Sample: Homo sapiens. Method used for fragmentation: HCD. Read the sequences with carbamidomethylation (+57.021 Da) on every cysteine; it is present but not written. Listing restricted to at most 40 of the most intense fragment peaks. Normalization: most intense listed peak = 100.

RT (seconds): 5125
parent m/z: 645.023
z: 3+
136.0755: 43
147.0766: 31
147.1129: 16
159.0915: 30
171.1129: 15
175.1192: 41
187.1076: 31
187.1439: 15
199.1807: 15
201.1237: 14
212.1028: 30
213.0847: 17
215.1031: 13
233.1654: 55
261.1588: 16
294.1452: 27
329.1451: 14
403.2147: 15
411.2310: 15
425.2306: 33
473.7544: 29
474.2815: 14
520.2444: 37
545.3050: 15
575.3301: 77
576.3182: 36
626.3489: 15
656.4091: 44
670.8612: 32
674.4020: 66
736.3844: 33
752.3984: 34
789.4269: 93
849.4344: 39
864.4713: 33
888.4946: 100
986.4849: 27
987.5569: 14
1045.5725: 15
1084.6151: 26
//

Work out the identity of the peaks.
y1	175.1192
y3	474.2815
y4	575.3301
y5	674.4020
y6	789.4269
y7	888.4946
y8	987.5569
y9	1084.6151
b2	261.1588
b6	752.3984
b7^2+	425.2306
b8^2+	473.7544
b9	1045.5725
b12-18^2+	670.8612
a2	233.1654
int VN[+0.9840]-28	187.1076
int VT	201.1237
int VN[+0.9840]	215.1031
imm(W)	159.0915

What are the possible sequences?
1. FIDKFTPPVVN[+0.9840]VTWLR (secure)

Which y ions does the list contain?
y1, y3, y4, y5, y6, y7, y8 and y9.

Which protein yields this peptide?
HLA class II histocompatibility antigen, DR alpha chain (HLA-DRA, P01903), residues 133 to 148.